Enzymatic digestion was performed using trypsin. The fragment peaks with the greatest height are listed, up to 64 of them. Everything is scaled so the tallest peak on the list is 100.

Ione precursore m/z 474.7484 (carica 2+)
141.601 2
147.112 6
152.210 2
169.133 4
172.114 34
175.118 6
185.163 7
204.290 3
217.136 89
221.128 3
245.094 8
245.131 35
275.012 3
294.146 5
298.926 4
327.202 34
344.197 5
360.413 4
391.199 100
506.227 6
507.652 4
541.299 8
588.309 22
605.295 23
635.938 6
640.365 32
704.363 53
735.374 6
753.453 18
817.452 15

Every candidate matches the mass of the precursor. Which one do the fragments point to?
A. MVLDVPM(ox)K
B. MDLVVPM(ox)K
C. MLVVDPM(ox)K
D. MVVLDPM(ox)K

(C)

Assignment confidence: high, 99%
Assigned peaks: 391.199: y3, 217.136: a2, 704.363: y6, 245.131: b2, 327.202: y3-CH4SO, 640.365: y6-CH4SO, 605.295: y5, 817.452: y7, 541.299: y5-CH4SO, 245.094: int(PM(ox)), 147.112: y1, 506.227: y4, 344.197: b3, 294.146: y2